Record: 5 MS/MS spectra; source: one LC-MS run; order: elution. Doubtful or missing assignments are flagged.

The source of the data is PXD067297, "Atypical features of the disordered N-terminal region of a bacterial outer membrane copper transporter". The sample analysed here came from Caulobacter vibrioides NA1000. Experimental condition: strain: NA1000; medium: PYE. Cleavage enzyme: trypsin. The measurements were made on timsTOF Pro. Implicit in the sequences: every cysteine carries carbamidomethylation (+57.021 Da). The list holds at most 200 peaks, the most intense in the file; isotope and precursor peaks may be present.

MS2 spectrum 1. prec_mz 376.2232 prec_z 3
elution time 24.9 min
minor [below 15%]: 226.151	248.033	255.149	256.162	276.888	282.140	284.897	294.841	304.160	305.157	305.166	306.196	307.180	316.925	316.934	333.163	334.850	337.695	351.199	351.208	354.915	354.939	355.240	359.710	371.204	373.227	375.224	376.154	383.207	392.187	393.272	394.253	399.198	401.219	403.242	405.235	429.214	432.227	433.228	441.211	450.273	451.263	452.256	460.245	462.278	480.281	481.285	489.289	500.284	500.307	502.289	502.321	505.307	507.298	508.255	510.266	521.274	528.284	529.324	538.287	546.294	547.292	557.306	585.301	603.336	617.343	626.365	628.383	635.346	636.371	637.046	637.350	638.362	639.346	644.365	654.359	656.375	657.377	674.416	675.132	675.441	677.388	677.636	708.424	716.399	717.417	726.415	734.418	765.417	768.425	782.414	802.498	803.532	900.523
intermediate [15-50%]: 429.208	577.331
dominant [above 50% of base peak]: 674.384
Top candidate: VGAPKPPSFVK (confidence 98%)
Mods: none
Error: -6.1 ppm
Explained intensity: 47%
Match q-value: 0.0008
Observed mass: 1125.648 Da
Marked peaks: y(4) 480.28 | y(5) 577.33 | y(6) 674.38 | y(6)++ 337.70 | y(7) 802.50 | y(8)++ 450.27 | b(8) 734.42 | y(4)-H2O 462.28 | y(6)-H2O 656.38 | b(4)-H2O 307.18 | b(8)-H2O 716.40 | int(PPSF) 429.21 | int(PPSFV) 528.28 | int(PKPPSF) 654.36 | y(4) isotope 481.29 | y(6)-H2O isotope 657.38

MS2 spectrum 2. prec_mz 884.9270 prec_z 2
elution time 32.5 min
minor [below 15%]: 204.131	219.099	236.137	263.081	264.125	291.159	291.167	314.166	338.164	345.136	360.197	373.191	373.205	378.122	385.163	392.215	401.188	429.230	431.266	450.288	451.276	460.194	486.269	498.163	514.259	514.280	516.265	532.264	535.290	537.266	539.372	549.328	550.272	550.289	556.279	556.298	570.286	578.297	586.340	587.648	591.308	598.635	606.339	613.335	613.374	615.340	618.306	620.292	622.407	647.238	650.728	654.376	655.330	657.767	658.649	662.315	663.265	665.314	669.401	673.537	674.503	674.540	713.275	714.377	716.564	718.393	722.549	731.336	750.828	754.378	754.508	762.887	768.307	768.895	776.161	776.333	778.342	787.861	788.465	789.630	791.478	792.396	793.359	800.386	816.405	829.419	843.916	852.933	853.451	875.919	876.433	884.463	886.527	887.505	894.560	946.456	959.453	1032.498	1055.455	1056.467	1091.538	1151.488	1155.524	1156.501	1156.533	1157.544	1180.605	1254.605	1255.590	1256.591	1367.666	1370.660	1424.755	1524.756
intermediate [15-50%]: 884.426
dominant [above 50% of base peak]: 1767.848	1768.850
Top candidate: M(+15.99)PGVLVTDFNQ(+0.98)GTTSGK (confidence 65%); else M(+15.99)PGVLVTDFN(+0.98)QGTTSGK (confidence 15%)
The site of the modification is ambiguous.
Observed mass: 1767.839 Da
Marked peaks for the first candidate: y(2) 204.13 | y(3) 291.17 | y(4) 392.22 | y(6) 550.29 | y(8) 793.36 | y(10) 1055.46 | y(11) 1156.50 | y(12) 1255.59 | y(15) 1524.76 | y(15)++ 762.89 | b(4) 401.19 | b(5) 514.28 | b(6) 613.34 | b(7) 714.38 | b(8) 829.42 | y(6)-H2O 532.26 | y(8)-NH3 776.33 | y(15)-NH3++ 754.38 | a(4) 373.19 | precursor-CH4SO++ 852.93 | precursor-H2O++ 875.92 | precursor 1768.85 | y(12) isotope 1256.59

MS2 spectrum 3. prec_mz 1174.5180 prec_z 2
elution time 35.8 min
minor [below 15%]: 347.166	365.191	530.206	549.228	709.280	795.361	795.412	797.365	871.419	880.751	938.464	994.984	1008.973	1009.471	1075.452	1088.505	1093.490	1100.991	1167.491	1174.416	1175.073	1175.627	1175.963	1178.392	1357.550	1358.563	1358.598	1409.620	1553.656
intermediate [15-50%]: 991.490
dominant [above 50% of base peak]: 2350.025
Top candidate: AQFSMVYDHYDPVPQHVADE (confidence 60%)
Observed mass: 2347.021 Da
Marked peaks: y(7) 795.36 | y(9) 991.49 | b(3) 347.17 | b(11) 1357.55 | b(13) 1553.66 | b(19)++ 1100.99 | y(10)-H2O 1088.51 | int(QHV) 365.19 | b(11) isotope 1358.56

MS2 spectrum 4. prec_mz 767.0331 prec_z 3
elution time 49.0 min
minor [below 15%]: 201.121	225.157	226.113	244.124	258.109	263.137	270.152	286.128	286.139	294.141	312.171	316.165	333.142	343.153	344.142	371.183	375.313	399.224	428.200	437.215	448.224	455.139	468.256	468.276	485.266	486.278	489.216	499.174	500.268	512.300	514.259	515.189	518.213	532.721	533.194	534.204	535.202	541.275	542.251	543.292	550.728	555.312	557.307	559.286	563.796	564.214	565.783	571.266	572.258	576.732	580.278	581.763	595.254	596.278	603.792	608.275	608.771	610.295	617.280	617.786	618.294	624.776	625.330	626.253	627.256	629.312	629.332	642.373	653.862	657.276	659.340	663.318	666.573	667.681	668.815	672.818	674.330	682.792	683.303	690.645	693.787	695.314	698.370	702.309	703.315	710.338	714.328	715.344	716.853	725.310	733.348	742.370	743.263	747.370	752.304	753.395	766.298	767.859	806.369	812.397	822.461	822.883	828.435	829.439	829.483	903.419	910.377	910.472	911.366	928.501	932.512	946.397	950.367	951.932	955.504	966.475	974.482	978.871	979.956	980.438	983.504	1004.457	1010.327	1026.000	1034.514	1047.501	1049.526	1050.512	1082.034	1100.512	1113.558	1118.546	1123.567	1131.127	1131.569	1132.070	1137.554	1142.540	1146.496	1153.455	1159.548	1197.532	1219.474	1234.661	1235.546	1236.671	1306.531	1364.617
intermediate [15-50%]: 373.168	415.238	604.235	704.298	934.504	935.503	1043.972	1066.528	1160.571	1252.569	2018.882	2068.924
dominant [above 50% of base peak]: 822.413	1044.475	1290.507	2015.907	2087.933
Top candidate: VIAGGANNQLADAMIGQTVFDR and a potassium ion in place of a proton (+37.956 Da), position not fixed by the fragments (confidence 40%)
Observed mass: 2298.077 Da
Marked peaks: y(3) 437.22 | y(7) 822.41 | y(8)++ 468.26 | y(9) 1066.53 | y(10) 1137.55 | y(18)++ 979.96 | y(19) 2015.91 | y(20)++ 1043.97 | y(21)++ 1100.51 | b(14) 1364.62 | y(6)-H2O 747.37 | y(9)-NH3 1049.53 | y(20)-H2O 2068.92 | y(20)++ isotope 1044.48

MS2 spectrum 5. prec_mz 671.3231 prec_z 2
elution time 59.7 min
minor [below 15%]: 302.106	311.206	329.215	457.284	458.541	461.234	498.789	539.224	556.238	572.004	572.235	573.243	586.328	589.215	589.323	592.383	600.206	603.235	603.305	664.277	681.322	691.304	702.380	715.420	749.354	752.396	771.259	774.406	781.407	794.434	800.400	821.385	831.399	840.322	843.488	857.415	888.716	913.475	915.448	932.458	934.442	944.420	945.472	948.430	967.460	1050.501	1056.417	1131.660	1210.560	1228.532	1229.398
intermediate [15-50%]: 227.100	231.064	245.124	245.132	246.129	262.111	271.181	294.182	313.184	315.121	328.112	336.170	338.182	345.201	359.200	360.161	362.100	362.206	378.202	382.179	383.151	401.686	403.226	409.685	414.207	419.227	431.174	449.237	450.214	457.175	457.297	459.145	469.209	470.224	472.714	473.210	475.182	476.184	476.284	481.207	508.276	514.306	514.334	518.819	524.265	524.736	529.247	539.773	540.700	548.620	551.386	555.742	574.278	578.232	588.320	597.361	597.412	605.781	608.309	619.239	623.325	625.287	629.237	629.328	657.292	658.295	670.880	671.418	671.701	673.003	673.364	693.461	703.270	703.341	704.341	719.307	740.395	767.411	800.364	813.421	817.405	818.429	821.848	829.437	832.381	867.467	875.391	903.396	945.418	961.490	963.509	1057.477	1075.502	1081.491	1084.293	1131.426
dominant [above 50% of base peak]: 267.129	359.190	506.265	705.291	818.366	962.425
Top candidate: IMDDPFVGSLTF (confidence 99%)
Mods: none
Error: -0.4 ppm
Explained intensity: 28%
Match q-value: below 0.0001
Observed mass: 1340.632 Da
Marked peaks: y(2) 267.13 | y(5) 524.27 | y(6) 623.33 | y(8) 867.47 | y(11) 1228.53 | b(2) 245.13 | b(3) 360.16 | b(4) 475.18 | b(5) 572.24 | b(6) 719.31 | b(7) 818.37 | b(8) 875.39 | b(9) 962.43 | b(10) 1075.50 | y(3)-H2O 362.21 | y(4)-H2O 449.24 | y(5)-H2O 506.27 | y(7)-H2O 752.40 | y(11)-H2O 1210.56 | b(4)-H2O 457.18 | b(7)-H2O 800.36 | b(9)-H2O 944.42 | b(10)-H2O 1057.48 | a(6) 691.30 | int(DDP) 328.11 | int(GSLT) 359.19 | int(MDD) 362.10 | b(4) isotope 476.18